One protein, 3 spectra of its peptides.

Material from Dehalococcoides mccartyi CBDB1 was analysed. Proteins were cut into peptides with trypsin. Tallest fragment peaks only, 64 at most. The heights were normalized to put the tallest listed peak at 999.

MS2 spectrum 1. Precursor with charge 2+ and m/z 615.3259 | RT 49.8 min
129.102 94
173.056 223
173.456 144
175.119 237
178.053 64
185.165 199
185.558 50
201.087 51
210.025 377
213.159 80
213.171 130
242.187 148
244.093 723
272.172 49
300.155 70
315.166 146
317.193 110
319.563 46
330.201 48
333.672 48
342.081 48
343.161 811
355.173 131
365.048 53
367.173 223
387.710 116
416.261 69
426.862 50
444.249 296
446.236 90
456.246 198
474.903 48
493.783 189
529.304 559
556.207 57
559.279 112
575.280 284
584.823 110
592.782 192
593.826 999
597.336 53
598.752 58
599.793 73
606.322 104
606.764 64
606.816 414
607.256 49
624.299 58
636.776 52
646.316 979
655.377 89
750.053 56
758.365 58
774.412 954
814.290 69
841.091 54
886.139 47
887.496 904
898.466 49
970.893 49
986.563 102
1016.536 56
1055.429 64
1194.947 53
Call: (+43.01)-EAVLKAEEAAR
Match confidence: 90%
Alternatives: -
Identified fragments: b1 at 173.056; y1 at 175.119; internal-VL-CO at 185.165; internal-AE at 201.087; internal-VL at 213.159; internal-LK at 242.187; b2 at 244.093; a3 at 315.166; y3 at 317.193; b3 at 343.161; y7++ at 387.710; y8++ at 444.249; y4 at 446.236; b4 at 456.246; y9++ at 493.783; y10++ at 529.304; y5 at 575.280; prec-H2O++ at 606.322; prec-NH3++ at 606.816; y6 at 646.316; b6 at 655.377; y7 at 774.412; y8 at 887.496; y9 at 986.563

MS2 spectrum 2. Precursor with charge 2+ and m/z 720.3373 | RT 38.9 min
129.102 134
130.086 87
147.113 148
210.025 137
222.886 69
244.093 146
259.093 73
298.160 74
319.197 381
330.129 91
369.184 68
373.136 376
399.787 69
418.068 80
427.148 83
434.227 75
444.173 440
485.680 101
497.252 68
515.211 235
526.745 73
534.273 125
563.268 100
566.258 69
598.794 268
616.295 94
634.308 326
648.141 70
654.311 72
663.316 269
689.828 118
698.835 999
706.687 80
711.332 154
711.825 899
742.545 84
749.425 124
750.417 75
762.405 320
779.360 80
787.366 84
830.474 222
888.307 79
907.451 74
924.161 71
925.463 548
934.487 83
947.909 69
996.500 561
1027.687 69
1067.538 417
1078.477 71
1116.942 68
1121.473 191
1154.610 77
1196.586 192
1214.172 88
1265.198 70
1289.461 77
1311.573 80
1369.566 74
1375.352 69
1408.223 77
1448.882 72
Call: (+43.01)-AEEAAYKAEDTAK
Match confidence: 90%
Alternatives: -
Identified fragments: y1-H2O at 129.102; y1-NH3 at 130.086; y1 at 147.113; b2 at 244.093; internal-EE at 259.093; y3 at 319.197; internal-EEA at 330.129; b3 at 373.136; y4 at 434.227; b4 at 444.173; b5 at 515.211; y10++ at 534.273; y5 at 563.268; y11++ at 598.794; y6-H2O at 616.295; y6 at 634.308; y12-H2O++ at 654.311; y12++ at 663.316; prec-H2O++ at 711.332; prec-NH3++ at 711.825; y7 at 762.405; y8-H2O at 907.451; y8 at 925.463; y9 at 996.500; y10 at 1067.538; b10 at 1121.473; y11 at 1196.586

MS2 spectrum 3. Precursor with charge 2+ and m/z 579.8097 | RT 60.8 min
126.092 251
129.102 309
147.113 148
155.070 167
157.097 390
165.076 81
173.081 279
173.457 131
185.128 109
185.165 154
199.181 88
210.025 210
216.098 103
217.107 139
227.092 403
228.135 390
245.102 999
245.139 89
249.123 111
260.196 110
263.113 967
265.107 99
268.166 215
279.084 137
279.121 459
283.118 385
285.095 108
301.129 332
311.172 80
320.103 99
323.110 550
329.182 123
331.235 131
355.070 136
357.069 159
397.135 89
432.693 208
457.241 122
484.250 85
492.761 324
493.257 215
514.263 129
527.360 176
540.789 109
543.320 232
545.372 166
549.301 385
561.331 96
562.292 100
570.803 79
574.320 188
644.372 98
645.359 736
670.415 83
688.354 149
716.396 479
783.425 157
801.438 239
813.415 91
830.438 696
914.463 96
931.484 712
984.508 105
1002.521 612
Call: (+43.01)-LATNAANEALK
Match confidence: 90%
Alternatives: -
Identified fragments: a1 at 129.102; y1 at 147.113; b1 at 157.097; internal-AL at 185.128; internal-TN at 216.098; b2 at 228.135; y2 at 260.196; b3-H2O at 311.172; b3 at 329.182; y3 at 331.235; y9-H2O++ at 457.241; y10-H2O++ at 492.761; y10-NH3++ at 493.257; b5 at 514.263; prec-H2O++ at 570.803; y5 at 574.320; y6 at 645.359; y7 at 716.396; y8-NH3 at 813.415; y8 at 830.438; y9-NH3 at 914.463; y9 at 931.484; y10-H2O at 984.508; y10 at 1002.521

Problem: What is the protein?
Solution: Methyl-accepting transducer domain-containing protein (cbdbA727, A0A916NZ72).

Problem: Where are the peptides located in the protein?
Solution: LATNAANEALK (101-111), EAVLKAEEAAR (233-243), AEEAAYKAEDTAK (530-542).

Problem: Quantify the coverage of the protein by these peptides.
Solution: Sequence coverage: 35/843 residues, 4%.